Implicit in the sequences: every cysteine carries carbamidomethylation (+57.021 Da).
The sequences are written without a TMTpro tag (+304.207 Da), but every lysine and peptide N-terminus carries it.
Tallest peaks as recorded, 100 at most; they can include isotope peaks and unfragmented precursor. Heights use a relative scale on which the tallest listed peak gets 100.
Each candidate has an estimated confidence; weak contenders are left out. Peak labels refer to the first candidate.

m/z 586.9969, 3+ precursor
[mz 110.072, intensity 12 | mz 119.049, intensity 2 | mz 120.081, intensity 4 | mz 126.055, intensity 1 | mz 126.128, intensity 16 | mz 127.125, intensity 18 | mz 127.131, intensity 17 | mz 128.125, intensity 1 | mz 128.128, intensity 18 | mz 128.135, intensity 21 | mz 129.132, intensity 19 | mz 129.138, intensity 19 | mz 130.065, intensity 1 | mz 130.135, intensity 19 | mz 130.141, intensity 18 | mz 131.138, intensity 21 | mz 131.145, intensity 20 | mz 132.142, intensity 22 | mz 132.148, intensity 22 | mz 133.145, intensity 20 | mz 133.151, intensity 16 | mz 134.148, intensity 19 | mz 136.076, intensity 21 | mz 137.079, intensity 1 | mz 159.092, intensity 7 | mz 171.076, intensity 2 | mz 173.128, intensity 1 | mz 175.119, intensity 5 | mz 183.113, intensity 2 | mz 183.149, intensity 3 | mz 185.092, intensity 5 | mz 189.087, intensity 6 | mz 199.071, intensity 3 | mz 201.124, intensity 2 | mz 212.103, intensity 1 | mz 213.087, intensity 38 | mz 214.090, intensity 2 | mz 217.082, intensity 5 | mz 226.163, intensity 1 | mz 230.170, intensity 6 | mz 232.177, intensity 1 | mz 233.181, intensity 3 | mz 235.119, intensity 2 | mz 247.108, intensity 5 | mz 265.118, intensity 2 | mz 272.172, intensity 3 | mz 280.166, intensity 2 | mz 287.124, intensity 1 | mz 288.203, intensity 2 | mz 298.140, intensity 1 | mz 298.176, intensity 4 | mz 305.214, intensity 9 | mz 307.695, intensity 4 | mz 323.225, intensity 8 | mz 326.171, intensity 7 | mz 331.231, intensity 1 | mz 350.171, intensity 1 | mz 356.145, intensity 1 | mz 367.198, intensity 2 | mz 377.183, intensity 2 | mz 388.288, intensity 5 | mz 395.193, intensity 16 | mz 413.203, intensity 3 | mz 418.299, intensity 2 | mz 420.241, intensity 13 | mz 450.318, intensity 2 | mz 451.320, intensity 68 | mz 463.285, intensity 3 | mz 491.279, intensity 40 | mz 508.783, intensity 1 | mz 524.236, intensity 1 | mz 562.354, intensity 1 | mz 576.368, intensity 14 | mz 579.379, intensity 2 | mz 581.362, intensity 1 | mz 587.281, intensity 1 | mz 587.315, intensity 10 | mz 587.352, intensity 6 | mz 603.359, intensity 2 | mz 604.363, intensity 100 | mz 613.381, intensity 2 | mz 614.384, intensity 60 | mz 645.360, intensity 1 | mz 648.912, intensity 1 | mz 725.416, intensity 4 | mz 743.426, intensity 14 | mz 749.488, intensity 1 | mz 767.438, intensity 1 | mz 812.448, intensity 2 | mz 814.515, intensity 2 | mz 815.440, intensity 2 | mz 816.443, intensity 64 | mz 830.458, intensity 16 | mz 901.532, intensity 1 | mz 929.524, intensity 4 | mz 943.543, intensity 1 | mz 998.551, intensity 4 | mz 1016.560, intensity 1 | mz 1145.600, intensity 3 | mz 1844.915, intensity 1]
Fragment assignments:
451.32: y1
226.16: y1^2+
614.38: y2
307.70: y2^2+
816.44: y4
420.24: b1
943.54: b6
1145.60: b8
136.08: imm. Y
305.21: cleaved tag
126.13: reporter ion
127.13: reporter ion
127.13: reporter ion
128.13: reporter ion
128.13: reporter ion
128.14: reporter ion
129.13: reporter ion
129.14: reporter ion
130.14: reporter ion
130.14: reporter ion
131.14: reporter ion
131.15: reporter ion
132.14: reporter ion
132.15: reporter ion
133.15: reporter ion
133.15: reporter ion
134.15: reporter ion
137.08: imm. Y M+1
Leading candidate: DVLPVDDSYK (prob. 90%)
Mods: only the fixed ones
Molecular formula: C67[13C]14H129N13[15N]4O25
Calculated mass: 1757.9697 Da
Mass error: -0.4 ppm
Backbone bonds with an ion: 4 of 9
Protein match: Cytochrome P450 2C4-like (LOC103055717, A0A9F5J345)
Protein positions: 48-57
Taxon: Python bivittatus
Measured neutral mass: 1757.969 Da
Stretches of unproven order: V2-D6, D7-S8

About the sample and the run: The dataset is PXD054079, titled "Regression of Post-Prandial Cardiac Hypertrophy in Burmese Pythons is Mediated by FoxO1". The sample material stems from Python bivittatus. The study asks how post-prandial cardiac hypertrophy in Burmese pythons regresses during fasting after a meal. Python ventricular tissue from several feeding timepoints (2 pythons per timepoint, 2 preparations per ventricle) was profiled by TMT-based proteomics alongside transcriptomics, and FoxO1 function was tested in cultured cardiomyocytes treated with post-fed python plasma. The sample: material: heart ventricle tissue; mixed: pooled feeding timepoints (TMT multiplex). The sample was digested using trypsin. Measurements were performed with Q Exactive HF-X as the instrument. Multiply charged fragments may be listed at their singly charged m/z, since the data were charge-deconvoluted.